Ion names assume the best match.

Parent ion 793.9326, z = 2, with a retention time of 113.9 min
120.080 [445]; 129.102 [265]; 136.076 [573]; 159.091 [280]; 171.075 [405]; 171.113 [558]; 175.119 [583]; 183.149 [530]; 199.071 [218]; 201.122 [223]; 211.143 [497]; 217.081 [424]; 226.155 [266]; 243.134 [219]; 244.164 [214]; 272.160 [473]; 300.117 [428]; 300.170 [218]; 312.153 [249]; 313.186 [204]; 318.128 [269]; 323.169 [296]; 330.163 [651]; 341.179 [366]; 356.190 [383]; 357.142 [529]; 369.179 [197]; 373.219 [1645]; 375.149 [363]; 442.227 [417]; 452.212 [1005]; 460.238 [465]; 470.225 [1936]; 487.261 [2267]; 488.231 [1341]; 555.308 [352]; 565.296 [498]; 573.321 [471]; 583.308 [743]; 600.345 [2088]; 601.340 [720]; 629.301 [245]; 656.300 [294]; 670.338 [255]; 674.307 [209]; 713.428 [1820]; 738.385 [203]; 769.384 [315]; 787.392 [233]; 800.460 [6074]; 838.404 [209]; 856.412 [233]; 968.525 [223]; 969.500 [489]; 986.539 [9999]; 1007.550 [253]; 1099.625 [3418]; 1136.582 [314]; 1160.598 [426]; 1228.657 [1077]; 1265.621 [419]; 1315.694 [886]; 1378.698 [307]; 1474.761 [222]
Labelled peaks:
159.091,imm. W
171.113,b2
175.119,y1
199.071,int SE-H2O
201.122,int SI
217.081,int SE
243.134,int EI
244.164,a3
272.160,b3
300.117,int TSE-H2O
300.170,int IW
312.153,int SEI-H2O
318.128,int TSE
330.163,int SEI
341.179,b4-H2O
356.190,y3-NH3
373.219,y3
375.149,int GTSE
460.238,a5
470.225,b5-H2O
487.261,y4
488.231,b5
583.308,b6-H2O
600.345,y5
713.428,y6
769.384,b7-H2O
787.392,b7
800.460,y7
856.412,b8-H2O
968.525,y8-H2O
969.500,b9-H2O
986.539,y8
1099.625,y9
1228.657,y10
1315.694,y11
Call: LGTSEIWSIINPTR
Est. probability: 0.99
Could also be: none
Elemental formula: C71H115N19O22
Calculated monoisotopic mass: 1585.8464 Da
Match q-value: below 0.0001
Source protein: Spore copper-dependent laccase (Outer coat) (BATR1942_00660, A0ABN3Z8T9)
Organism: Bacillus atrophaeus

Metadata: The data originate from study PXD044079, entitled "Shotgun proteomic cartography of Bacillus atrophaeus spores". Species of origin: Bacillus atrophaeus ATCC 9372. The sample: strain: ATCC 9372; material: spores; extract: SDS-PAGE single band, trypsin digest. Digest: trypsin. Run on Q Exactive HF.